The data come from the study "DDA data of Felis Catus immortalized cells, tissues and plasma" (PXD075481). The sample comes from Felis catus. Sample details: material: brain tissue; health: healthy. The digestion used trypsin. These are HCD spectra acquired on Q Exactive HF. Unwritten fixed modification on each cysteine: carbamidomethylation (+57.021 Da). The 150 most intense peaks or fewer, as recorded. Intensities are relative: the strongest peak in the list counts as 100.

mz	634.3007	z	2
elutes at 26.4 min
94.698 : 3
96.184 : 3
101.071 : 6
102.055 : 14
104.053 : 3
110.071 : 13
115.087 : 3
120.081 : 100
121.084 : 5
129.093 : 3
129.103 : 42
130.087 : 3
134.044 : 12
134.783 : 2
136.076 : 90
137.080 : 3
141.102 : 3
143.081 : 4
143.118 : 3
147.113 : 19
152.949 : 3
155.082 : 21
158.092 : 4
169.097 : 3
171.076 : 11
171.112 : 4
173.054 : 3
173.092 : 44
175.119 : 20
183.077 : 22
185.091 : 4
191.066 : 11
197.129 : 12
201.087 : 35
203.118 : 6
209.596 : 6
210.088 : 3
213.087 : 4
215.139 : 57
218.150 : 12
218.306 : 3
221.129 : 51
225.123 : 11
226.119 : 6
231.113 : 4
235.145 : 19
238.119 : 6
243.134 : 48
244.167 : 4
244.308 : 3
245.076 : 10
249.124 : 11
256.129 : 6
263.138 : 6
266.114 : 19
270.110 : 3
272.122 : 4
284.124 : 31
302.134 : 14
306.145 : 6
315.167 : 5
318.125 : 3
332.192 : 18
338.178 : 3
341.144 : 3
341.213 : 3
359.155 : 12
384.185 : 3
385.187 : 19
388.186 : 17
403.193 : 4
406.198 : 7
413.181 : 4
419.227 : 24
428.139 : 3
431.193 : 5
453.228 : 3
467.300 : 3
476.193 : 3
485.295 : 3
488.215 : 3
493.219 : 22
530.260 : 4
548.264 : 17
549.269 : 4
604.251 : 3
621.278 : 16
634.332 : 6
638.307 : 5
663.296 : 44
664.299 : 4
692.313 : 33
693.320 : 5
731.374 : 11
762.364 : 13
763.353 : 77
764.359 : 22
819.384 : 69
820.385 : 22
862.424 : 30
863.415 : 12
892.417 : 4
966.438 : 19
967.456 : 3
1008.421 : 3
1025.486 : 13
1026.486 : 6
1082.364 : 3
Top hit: ELYVAAQGTCR, probability 99%
Molecular formula: C53H86N16O18S
Calculated monoisotopic mass: 1266.6027 Da
Precursor error: -12.5 ppm
Intensity explained: 35%
Species: Felis catus
Identified fragments:
136.076  Imm-Y
763.353  y7
215.139  a2
243.134  b2
692.313  y6
862.424  y8
493.219  y4
764.359  y7 M+1
175.119  y1
388.186  b3-18
621.278  y5
102.055  a1
302.134  y5-18(2+)
1025.486  y9
225.123  b2-18
406.198  b3
101.071  Imm-Q
1026.486  y9 M+1
693.320  y6 M+1
158.092  y1-17
318.125  y2-17
604.251  y5-17
476.193  y4-17
137.080  Imm-Y M+1